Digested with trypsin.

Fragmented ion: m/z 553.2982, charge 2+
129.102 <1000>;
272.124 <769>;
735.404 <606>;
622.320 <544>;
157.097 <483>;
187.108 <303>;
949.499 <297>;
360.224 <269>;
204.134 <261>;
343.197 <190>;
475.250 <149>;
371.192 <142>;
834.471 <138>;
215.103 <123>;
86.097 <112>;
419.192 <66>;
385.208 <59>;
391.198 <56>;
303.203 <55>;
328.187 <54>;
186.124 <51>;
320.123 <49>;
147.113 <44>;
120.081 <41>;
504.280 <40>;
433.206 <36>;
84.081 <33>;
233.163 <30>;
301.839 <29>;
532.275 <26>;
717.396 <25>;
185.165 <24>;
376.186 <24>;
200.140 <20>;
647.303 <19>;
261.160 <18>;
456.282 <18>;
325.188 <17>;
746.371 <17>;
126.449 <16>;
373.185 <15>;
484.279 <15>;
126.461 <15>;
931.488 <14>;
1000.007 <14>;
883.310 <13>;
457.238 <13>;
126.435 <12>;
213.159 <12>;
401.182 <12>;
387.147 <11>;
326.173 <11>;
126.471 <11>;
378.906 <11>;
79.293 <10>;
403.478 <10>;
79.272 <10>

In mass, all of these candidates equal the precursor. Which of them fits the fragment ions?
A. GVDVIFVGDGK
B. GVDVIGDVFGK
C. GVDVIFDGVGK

Candidate C, GVDVIFDGVGK. Matched b and y fragment ions: 12 for A, 11 for B and 14 for C.

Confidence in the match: high
Interpreted peaks: 84.081: Imm-K-NH3, 86.097: Imm-L/I, 120.081: Imm-F, 129.102: a2, 147.113: y1, 157.097: b2, 185.165: VI-CO internal, 186.124: y2-H2O, 187.108: y2-NH3, 204.134: y2, 213.159: VI internal, 215.103: VD internal, 233.163: IF-CO internal, 261.160: IF internal, 272.124: b3, 303.203: y3, 320.123: FDG internal, 328.187: DVI internal, 343.197: y4-NH3, 360.224: y4, 371.192: b4, 376.186: IFD internal, 419.192: FDGV internal, 433.206: IFDG internal, 456.282: a5, 457.238: y5-H2O, 475.250: y5, 484.279: b5, 622.320: y6, 717.396: y7-H2O, 735.404: y7, 746.371: b7, 834.471: y8, 931.488: y9-H2O, 949.499: y9